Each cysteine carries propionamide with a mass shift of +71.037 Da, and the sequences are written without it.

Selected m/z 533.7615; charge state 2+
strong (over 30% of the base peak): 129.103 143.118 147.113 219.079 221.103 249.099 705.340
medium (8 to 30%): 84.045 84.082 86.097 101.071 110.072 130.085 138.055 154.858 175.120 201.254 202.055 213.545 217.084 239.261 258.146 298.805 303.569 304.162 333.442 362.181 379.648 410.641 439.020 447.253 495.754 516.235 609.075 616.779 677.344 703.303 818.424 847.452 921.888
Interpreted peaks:
y1 +K 147.113
y4 +TAQ 447.253
y6 +EE 705.340
y7 +L 818.424
b2 +[-17.0265]-QH 249.099
b3 +L 362.181
y1-H2O 129.103
y1-NH3 130.085
y2-NH3 258.146
b6-H2O 703.303
a1 84.045
a2 221.103
immonium K-NH3 84.082
immonium L/I 86.097
immonium Q 101.071
immonium H 110.072
Shortlist:
* [-17.0265]-QHLEETAQK (almost certain, 99%)
Monoisotopic mass: 1065.5091 Da
Share of listed intensity explained: 51%
Backbone bonds with an ion: 4 of 8
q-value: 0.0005
Protein: Nucleoprotein TPR (TPR, A0AAA9T4R9)
Protein positions: 1185-1193
Taxon: Bos taurus
Observed mass: 1065.508 Da

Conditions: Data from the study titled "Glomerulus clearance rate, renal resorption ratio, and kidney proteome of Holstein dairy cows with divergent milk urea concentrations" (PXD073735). Organism of origin: Bos taurus. Experimental condition: strain: German Holstein; material: kidney cortex and medulla; medium: total mixed ration, 15% crude protein. The digestion used trypsin. Data were collected on Q Exactive HF.